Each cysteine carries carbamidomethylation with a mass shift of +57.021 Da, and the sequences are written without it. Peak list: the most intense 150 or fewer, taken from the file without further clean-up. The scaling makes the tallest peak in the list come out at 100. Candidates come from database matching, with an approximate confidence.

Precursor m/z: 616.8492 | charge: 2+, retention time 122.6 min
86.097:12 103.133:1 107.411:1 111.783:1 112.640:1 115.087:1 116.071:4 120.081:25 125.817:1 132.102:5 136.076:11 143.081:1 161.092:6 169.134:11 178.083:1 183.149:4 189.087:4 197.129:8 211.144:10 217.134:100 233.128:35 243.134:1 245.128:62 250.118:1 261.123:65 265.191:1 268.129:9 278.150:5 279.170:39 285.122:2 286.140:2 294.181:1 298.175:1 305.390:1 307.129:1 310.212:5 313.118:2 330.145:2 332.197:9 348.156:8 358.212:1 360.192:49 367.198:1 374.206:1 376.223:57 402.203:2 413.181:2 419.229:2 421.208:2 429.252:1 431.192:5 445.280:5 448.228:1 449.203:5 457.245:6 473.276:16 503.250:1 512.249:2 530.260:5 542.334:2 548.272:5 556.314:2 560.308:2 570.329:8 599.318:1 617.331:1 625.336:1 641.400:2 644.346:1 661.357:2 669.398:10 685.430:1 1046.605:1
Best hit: TSPYVLPVPFL
Conf.: 99%
Modifications: none
Chemical formula: C62H93N11O15
Calculated monoisotopic mass: 1231.6853 Da
Matched intensity: 44%
Cleavages seen: 8 of 10
Residues the ladder does not order: T1-S2, P7-V8
Interpreted peaks: 376.223 y(3), 360.192 internal PYV, 279.170 y(2), 120.081 immonium F, 473.276 internal PYVL, 86.097 immonium L/I, 136.076 immonium Y, 669.398 internal PYVLPV, 268.129 b(3)-H2O, 570.329 internal PYVLP, 348.156 internal SPY, 161.092 a(2), 132.102 y(1), 310.212 internal VLP, 449.203 b(4), 548.272 b(5), 431.192 b(4)-H2O, 530.260 b(5)-H2O, 189.087 b(2), 286.140 b(3), 330.145 internal SPY-H2O, 661.357 b(6), 421.208 a(4), 685.430 y(6), 294.181 internal PVP, 358.212 y(3)-H2O

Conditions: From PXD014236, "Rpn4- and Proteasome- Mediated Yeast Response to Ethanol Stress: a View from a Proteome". Species sampled: Saccharomyces cerevisiae. Baker's yeast strains (wild type, RPN4 deletion, and reduced-proteasome PRE1 promoter mutant) were exposed briefly to ethanol. The proteomes were compared to see how the ubiquitin-proteasome system and Rpn4 shape the ethanol stress response. Conditions of this sample: medium: YPD. Enzymatic digestion was performed using trypsin. Spectrometer: Q Exactive HF.